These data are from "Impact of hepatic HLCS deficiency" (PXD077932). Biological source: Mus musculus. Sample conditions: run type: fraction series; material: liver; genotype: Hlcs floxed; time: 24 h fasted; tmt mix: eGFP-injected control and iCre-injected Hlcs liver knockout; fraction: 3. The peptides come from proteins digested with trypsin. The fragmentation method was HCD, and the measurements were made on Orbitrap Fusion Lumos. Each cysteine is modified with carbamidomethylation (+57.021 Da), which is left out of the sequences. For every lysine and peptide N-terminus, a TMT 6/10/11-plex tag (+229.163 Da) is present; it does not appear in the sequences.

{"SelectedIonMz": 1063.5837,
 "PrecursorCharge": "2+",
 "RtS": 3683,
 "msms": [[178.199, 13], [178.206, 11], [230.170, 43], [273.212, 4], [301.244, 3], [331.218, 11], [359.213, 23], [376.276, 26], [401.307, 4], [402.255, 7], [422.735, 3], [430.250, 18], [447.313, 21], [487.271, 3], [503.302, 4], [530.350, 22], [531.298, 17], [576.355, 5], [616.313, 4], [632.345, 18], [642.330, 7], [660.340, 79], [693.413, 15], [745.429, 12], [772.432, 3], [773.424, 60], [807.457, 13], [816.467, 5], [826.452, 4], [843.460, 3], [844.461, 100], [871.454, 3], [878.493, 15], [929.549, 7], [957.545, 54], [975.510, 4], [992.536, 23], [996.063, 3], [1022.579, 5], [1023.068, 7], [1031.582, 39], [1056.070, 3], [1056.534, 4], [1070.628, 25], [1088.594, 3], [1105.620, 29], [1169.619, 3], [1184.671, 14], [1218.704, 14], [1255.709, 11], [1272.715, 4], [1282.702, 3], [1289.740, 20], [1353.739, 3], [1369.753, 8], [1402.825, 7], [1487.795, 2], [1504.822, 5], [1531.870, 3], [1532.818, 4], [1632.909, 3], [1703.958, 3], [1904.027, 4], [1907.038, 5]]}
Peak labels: 230.170 cleaved tag | 331.218 a1 | 359.213 b1 | 376.276 y1 | 402.255 a2 | 430.250 b2 | 447.313 y2 | 503.302 a3 | 530.350 y3-64 | 531.298 b3 | 632.345 a4 | 642.330 b4-18 | 660.340 b4 | 693.413 y4-64 | 745.429 a5 | 773.424 b5 | 807.457 y5-64 | 816.467 a6 | 826.452 b6-18 | 844.461 b6 | 871.454 y5 | 878.493 y6-64 | 929.549 a7 | 957.545 b7 | 992.536 y7-64 | 1031.582 p-64^2 | 1056.534 y7 | 1070.628 b8 | 1105.620 y8-64 | 1169.619 y8 | 1184.671 b9 | 1218.704 y9-64 | 1255.709 b10 | 1282.702 y9 | 1289.740 y10-64 | 1353.739 y10 | 1369.753 b11 | 1402.825 y11-64 | 1504.822 a12 | 1531.870 y12-64 | 1532.818 b12 | 1632.909 y13-64 | 1703.958 y14-64
Match: EATEIAILNANYM(+15.99)AK
Assignment confidence: confident, 99%
Next best: none
Chemical formula: C88[13C]8H158N20[15N]2O29S | Calculated monoisotopic mass: 2125.1495 Da | Error: +1.6 ppm | Matched intensity: 90% | Species: Mus musculus | Neutral mass: 2125.153 Da | Stretches of unproven order: none